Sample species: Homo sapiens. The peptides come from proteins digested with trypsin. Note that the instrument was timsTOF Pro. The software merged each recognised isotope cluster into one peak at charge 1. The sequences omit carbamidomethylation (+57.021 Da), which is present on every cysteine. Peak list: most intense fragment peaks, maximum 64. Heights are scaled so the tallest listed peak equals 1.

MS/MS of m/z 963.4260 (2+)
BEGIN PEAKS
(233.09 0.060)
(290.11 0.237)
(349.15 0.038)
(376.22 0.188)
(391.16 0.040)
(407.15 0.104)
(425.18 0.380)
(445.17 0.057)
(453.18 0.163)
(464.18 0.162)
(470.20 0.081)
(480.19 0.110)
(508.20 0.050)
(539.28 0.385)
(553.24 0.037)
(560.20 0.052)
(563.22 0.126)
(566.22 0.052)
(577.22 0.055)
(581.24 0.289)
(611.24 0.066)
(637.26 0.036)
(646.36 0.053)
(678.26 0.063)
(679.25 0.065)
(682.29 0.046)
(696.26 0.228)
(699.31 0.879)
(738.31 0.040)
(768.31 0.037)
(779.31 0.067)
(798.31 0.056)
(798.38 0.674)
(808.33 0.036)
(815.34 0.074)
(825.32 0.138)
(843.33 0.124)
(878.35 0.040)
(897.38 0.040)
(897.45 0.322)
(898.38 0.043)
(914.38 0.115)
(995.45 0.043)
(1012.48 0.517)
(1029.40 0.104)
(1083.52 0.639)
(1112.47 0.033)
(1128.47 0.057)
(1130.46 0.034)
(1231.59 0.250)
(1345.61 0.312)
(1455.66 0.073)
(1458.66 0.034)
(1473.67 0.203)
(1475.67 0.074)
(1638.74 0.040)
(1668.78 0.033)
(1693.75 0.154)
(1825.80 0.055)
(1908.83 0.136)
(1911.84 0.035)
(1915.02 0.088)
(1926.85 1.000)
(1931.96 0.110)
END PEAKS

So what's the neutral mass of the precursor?
1924.837 Da. Working: subtract the proton mass 1.00728 from the m/z, then multiply by 2.

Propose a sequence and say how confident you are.
TMGYQDFADVVCYTQK
Posterior probability: 99%

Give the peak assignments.
233.09: b2+, 290.11: b3+, 349.15: int. GYQ, 376.22: y3+, 407.15: int. YQD, 425.18: a4+, 453.18: b4+, 464.18: int. GYQD, 480.19: int. MGYQ, 539.28: y4+, 553.24: a5+, 563.22: b5-H2O+, 581.24: b5+, 678.26: b6-H2O+, 679.25: b6-NH3+, 682.29: y5-NH3+, 696.26: b6+, 699.31: y5+, 798.38: y6+, 815.34: a7+, 825.32: b7-H2O+, 843.33: b7+, 897.45: y7+, 914.38: b8+, 995.45: y8-NH3+, 1012.48: y8+, 1029.40: b9+, 1083.52: y9+, 1128.47: b10+, 1345.61: y11+, 1455.66: y12-H2O+, 1473.67: y12+, 1693.75: y14+

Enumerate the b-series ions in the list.
b2, b3, b4, b5, b6, b7, b8, b9 and b10.

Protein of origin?
Complement factor I (CFI, P05156), residues 203 to 218.

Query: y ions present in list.
y3, y4, y5, y6, y7, y8, y9, y11, y12 and y14.